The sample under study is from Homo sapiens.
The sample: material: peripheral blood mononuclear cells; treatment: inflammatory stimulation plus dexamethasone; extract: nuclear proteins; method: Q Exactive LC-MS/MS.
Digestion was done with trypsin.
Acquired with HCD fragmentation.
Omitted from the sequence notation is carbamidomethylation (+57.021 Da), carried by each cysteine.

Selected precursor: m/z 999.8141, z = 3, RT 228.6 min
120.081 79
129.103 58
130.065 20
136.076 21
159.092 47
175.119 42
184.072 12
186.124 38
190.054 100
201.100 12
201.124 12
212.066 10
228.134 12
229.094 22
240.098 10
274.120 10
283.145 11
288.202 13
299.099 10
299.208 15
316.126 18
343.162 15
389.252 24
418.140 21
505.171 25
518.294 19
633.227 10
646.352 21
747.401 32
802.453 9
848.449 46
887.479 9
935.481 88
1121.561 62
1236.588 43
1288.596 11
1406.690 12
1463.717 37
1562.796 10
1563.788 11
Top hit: [+42.0106]-M[+15.9949]NNSGADEIGKLFVGGLDWSTTQETLR
Certainty: 99%
Runners-up: none found
Calculated monoisotopic mass: 2996.4186 Da
Precursor mass error: +0.6 ppm
Matched intensity: 84%
Bonds covered: 18 of 26
Organism: Homo sapiens
Residues whose order the peaks leave open: G5-A6, D7-L12, G16-L17
Labelled peaks: 120.081 -> imm. F, 159.092 -> imm. W, 175.119 -> y1, 186.124 -> y3-18^2+, 190.054 -> b1, 201.100 -> int NN-28, 228.134 -> int GGL, 229.094 -> int NN, 240.098 -> b2-64, 274.120 -> int WS, 288.202 -> y2, 299.208 -> int IGK, 316.126 -> int NNS, 343.162 -> int GGLD, 389.252 -> y3, 418.140 -> b3, 505.171 -> b4, 518.294 -> y4, 633.227 -> b6, 646.352 -> y5, 747.401 -> y6, 848.449 -> y7, 935.481 -> y8, 1121.561 -> y9, 1236.588 -> y10, 1288.596 -> b12, 1406.690 -> y12, 1463.717 -> y13, 1562.796 -> y14, 1563.788 -> y14 iso1